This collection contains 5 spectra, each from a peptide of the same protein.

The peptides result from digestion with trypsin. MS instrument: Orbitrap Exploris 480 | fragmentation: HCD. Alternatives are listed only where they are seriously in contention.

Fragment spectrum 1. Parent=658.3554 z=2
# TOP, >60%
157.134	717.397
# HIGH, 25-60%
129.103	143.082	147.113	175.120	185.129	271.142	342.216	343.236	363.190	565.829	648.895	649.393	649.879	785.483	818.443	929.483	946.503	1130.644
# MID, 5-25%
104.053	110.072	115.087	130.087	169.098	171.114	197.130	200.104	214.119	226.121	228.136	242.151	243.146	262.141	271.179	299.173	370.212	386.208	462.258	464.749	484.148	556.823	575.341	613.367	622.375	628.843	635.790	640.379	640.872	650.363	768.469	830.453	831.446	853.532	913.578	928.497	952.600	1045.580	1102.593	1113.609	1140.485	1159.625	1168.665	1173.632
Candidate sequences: {"AAAGVQTPGGYPVK": 0.99}
Peak annotations:
m/z 717.397: y7
m/z 946.503: y9
m/z 129.103: y1-H2O
m/z 818.443: y8
m/z 147.113: y1
m/z 929.483: y9-NH3
m/z 343.236: y3
m/z 271.142: b4
m/z 342.216: a5
m/z 143.082: b2
m/z 1102.593: y11
m/z 115.087: a2
m/z 299.173: internal AAGV
m/z 130.087: y1-NH3
m/z 370.212: b5
m/z 1045.580: y10
m/z 214.119: b3
m/z 928.497: y9-H2O
m/z 228.136: internal AGV
m/z 464.749: y9-H2O++
m/z 386.208: internal GVQT
m/z 1173.632: y12
m/z 200.104: internal AAG
m/z 243.146: a4

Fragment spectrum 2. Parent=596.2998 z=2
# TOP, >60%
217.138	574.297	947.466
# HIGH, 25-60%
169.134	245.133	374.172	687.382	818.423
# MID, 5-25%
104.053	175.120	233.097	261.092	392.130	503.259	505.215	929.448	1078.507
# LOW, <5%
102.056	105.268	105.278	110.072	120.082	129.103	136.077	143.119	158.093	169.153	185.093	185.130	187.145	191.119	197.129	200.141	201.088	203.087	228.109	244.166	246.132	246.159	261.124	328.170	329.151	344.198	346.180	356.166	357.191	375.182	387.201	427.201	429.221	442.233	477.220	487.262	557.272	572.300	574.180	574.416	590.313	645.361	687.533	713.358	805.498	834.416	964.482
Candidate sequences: {"LMEMIAEQAR": 0.99}
Peak annotations:
m/z 947.466: y8
m/z 574.297: y5
m/z 217.138: a2
m/z 687.382: y6
m/z 818.423: y7
m/z 245.133: b2
m/z 374.172: b3
m/z 503.259: y4
m/z 261.092: internal ME
m/z 1078.507: y9
m/z 929.448: y8-H2O
m/z 175.120: y1
m/z 392.130: internal MEM
m/z 233.097: internal ME-CO
m/z 505.215: b4
m/z 104.053: imm M
m/z 477.220: a4
m/z 356.166: b3-H2O
m/z 246.159: y2
m/z 357.191: y3-NH3
m/z 557.272: y5-NH3
m/z 102.056: imm E
m/z 158.093: y1-NH3
m/z 442.233: internal IAEQ
m/z 344.198: y6++
m/z 201.088: internal AE
m/z 185.130: internal IA
m/z 346.180: a3

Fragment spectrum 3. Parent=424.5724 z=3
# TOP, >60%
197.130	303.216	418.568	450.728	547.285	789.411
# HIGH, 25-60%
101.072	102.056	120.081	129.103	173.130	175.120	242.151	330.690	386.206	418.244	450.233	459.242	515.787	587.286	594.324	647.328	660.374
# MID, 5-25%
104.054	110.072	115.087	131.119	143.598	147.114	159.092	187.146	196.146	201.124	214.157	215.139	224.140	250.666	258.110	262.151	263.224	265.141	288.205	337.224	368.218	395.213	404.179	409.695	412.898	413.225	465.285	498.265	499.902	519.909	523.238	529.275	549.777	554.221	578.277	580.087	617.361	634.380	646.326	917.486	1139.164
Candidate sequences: {"QLLQELEDKR": 0.99}
Peak annotations:
m/z 450.728: y7-NH3++
m/z 303.216: y2
m/z 547.285: y4
m/z 418.568: parent-H2O+++
m/z 789.411: y6
m/z 175.120: y1
m/z 660.374: y5
m/z 594.324: b5-H2O
m/z 450.233: y7-H2O++
m/z 418.244: y3
m/z 102.056: imm E
m/z 330.690: y5++
m/z 101.072: a1
m/z 386.206: y6-H2O++
m/z 242.151: b2
m/z 459.242: y7++
m/z 515.787: y8++
m/z 465.285: b4-H2O
m/z 337.224: b3-H2O
m/z 265.141: y4-H2O++
m/z 529.275: y4-H2O
m/z 214.157: a2
m/z 258.110: internal QE
m/z 224.140: b2-H2O
m/z 917.486: y7
m/z 143.598: y2-NH3++
m/z 395.213: y6++

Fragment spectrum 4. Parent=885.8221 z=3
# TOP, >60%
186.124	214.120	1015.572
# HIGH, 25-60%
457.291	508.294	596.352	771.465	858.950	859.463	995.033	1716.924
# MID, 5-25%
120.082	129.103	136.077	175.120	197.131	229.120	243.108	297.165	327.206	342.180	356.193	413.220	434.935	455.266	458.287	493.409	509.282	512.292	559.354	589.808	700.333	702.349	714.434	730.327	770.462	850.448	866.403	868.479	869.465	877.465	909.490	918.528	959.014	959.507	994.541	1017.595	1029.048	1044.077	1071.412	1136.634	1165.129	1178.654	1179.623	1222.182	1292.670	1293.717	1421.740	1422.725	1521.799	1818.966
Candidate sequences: {"NVIGGQVAVTPVVENYPGFASVPGKR": 0.99}
Peak annotations:
m/z 1015.572: y10
m/z 214.120: b2
m/z 186.124: a2
m/z 858.950: y16++
m/z 508.294: y10++
m/z 457.291: y4
m/z 1716.924: y16
m/z 327.206: b3
m/z 1165.129: y23++
m/z 909.490: y17++
m/z 175.120: y1
m/z 1421.740: y13
m/z 959.507: y18++ 13C
m/z 1044.077: y20++
m/z 136.077: imm Y
m/z 714.434: y7
m/z 1292.670: y12
m/z 994.541: y19++
m/z 1178.654: y11
m/z 356.193: internal IGGQ
m/z 342.180: internal GGQV
m/z 1136.634: y22++
m/z 197.131: internal PV
m/z 918.528: y9
m/z 959.014: y18++
m/z 850.448: y16-NH3++
m/z 702.349: y13-H2O++
m/z 120.082: imm F
m/z 229.120: internal VE

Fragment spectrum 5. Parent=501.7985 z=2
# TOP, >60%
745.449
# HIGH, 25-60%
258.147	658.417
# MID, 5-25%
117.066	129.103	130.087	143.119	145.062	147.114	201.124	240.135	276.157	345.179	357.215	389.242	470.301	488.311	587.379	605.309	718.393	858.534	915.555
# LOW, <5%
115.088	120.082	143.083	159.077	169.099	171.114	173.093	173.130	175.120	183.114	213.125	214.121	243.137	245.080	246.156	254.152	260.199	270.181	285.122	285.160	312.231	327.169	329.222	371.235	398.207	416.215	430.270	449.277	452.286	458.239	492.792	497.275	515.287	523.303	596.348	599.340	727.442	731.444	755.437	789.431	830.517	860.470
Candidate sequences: {"SGLSAVVLEK": 0.99}
Peak annotations:
m/z 745.449: y7
m/z 258.147: b3
m/z 658.417: y6
m/z 389.242: y3
m/z 488.311: y4
m/z 587.379: y5
m/z 357.215: internal SAVV
m/z 145.062: b2
m/z 276.157: y2
m/z 147.114: y1
m/z 858.534: y8
m/z 201.124: internal LS
m/z 470.301: y4-H2O
m/z 117.066: a2
m/z 129.103: y1-H2O
m/z 915.555: y9
m/z 143.119: internal GL-CO
m/z 240.135: b3-H2O
m/z 345.179: b4
m/z 130.087: y1-NH3
m/z 270.181: internal AVV
m/z 371.235: y3-H2O
m/z 173.130: internal LS-CO
m/z 171.114: internal GL
m/z 492.792: parent-H2O++
m/z 327.169: b4-H2O
m/z 416.215: b5
m/z 449.277: y9-H2O++
m/z 398.207: b5-H2O
m/z 515.287: b6
m/z 727.442: b8
m/z 497.275: b6-H2O
m/z 159.077: internal SA
m/z 243.137: internal LE
m/z 312.231: internal VVL
m/z 183.114: internal LS-H2O
m/z 596.348: b7-H2O
Further peaks fit a co-eluting peptide: AAAALFPDAR, charge 2, m/z 501.77; its peaks: b2 143.083, y1 175.120, b3 214.121, y2 246.156, b4 285.160, y4 458.239, y5 605.309, y6 718.393, y7 789.431, y8 860.470

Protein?
Thioredoxin reductase (C3Y92_14245, A0A4P6HQA0, Solidesulfovibrio carbinolicus).

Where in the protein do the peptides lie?
QLLQELEDKR (144-153), AAAGVQTPGGYPVK (245-258), SGLSAVVLEK (281-290), NVIGGQVAVTPVVENYPGFASVPGKR (291-316), LMEMIAEQAR (317-326).

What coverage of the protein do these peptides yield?
Coverage = 70/566 residues = 12%.